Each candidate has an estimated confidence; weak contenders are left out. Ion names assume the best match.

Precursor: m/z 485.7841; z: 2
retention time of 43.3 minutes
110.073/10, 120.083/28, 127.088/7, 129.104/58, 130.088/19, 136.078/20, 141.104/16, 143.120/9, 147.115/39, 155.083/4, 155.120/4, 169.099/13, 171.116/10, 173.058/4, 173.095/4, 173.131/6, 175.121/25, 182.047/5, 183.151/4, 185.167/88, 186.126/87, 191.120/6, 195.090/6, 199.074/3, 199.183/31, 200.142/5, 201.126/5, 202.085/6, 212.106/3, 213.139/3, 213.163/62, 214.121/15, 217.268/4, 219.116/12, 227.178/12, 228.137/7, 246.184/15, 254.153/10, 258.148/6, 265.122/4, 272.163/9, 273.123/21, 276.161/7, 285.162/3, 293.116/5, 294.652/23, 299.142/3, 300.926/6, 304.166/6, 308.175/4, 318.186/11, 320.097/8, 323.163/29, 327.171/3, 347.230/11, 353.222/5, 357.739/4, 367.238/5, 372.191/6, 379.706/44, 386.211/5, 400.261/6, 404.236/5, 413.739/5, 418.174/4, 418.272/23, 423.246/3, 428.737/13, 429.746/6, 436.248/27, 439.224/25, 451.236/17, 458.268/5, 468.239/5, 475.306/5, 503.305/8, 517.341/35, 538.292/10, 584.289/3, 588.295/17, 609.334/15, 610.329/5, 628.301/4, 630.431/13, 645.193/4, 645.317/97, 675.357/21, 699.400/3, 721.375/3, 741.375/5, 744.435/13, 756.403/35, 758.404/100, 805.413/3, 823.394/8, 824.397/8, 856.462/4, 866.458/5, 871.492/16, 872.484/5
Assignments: 175.121 -> y1; 304.166 -> y2; 451.236 -> y3; 588.295 -> y4; 294.652 -> y4²⁺; 645.317 -> y5; 323.163 -> y5²⁺; 758.404 -> y6; 379.706 -> y6²⁺; 871.492 -> y7; 436.248 -> y7²⁺; 213.163 -> b2; 741.375 -> y6-NH3; 185.167 -> a2; 143.120 -> int(IG-CO); 171.116 -> int(IG); 195.090 -> int(GH); 199.183 -> int(LI-CO); 227.178 -> int(LI); 308.175 -> int(IGH); 110.073 -> imm. H; 120.083 -> imm. F
Peptide matches:
  VLIGHFER: 99%
Mods: none; Elemental formula: C45H71N13O11; Calculated monoisotopic mass: 969.5396 Da; Explained intensity: 45%; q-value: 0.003; Cleavage: one end was not made by the enzyme

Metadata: Experimental condition: material: bacterial cells; medium: meat simulation medium; time: exponential growth phase. Digested with trypsin. These are HCD spectra acquired on Q Exactive HF-X.